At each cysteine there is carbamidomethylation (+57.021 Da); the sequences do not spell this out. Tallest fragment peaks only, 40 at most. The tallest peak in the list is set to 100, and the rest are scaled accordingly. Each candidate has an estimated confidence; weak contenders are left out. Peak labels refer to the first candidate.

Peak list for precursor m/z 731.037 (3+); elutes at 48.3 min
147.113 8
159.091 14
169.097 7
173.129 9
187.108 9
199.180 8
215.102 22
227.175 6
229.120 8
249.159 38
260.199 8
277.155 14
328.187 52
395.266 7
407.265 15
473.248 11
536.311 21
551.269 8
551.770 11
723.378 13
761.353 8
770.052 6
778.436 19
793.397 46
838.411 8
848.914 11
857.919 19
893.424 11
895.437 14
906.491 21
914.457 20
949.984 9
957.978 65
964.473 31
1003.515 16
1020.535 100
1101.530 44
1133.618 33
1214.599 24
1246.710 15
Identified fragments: 473.248: y4, 893.424: y7 +LCF, 964.473: y8 +A, 1101.530: y9 +H, 551.269: y9 2+, 1214.599: y10 +I, 793.397: y14 2+, 857.919: y15 2+ +E, 914.457: y16 2+ +L, 957.978: y17 2+ +S, 277.155: b2 +LY, 848.914: y15-H2O 2+, 249.159: a2, 169.097: internal SV-H2O, 187.108: internal SV
Hits:
1. LYSLEANSVIHALCFSPNR (prob. 99%)
Modified residues: only the fixed ones
Molecular formula: C97H151N27O29S
Calculated monoisotopic mass: 2190.0892 Da
Intensity explained: 44%
From protein: Small ribosomal subunit protein RACK1z (RACK1A, O24456)
Position in protein: 229-247
Protein's organism: Arabidopsis thaliana
Observed mass: 2190.089 Da
Residues whose order the peaks leave open: L1-Y2, A6-V9, L13-F15, S16-R19

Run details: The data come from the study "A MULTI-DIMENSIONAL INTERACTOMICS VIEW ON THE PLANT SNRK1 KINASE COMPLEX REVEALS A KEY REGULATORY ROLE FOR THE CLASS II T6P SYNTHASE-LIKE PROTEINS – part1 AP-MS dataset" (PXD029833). The sample is from Arabidopsis thaliana. Protease: trypsin.